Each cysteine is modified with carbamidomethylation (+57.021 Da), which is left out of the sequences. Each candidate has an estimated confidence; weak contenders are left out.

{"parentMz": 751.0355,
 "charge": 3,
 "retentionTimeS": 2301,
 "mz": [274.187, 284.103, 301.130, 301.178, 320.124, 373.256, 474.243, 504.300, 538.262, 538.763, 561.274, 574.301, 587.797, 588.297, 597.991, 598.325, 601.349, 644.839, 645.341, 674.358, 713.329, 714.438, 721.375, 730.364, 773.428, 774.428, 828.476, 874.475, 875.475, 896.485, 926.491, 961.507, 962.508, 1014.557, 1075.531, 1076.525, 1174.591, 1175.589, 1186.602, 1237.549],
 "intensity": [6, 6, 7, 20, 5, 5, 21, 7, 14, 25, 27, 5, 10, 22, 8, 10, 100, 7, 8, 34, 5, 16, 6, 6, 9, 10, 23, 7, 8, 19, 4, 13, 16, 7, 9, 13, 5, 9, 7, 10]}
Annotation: 601.349 [y(5)] | 828.476 [y(7)] | 301.178 [y(5)^2+] | 714.438 [y(6)] | 1237.549 [b(12)] | 1186.602 [y(10)] | 1014.557 [y(8)] | 504.300 [y(4)] | 274.187 [y(2)] | 373.256 [y(3)] | 320.124 [internal-FGD] | 713.329 [b(7)-NH3]
Possible identities:
- LAGNTSWSTFGDWNLPMVVR | 90%
Calculated mass: 2250.0892 Da; Backbone bonds with an ion: 8 of 19; Residues the ladder does not order: L1-F10, G11-D12, V19-R20
Another precursor seems to contribute: VGDPQQHALEVLSTVLSGQGGR, 3+, precursor 750.06. Ions: 474.243 [y(5)] | 561.274 [y(6)] | 674.358 [y(7)] | 773.428 [y(8)] | 874.475 [y(9)] | 961.507 [y(10)] | 1174.591 [b(11)]

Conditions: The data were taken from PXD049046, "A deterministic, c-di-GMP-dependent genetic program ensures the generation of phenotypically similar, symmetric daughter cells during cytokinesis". The sample was taken from Myxococcus xanthus. Recorded for this sample: material: cells; treatment: biotin 100 µM and cephalexin 35 µg/ml; time: 4 h; medium: 1% CTT liquid medium; extract: streptavidin enrichment of biotinylated proteins, on-bead tryptic digest. Protease for the digest: trypsin. Instrument: Orbitrap Exploris 480 (fragmentation by HCD).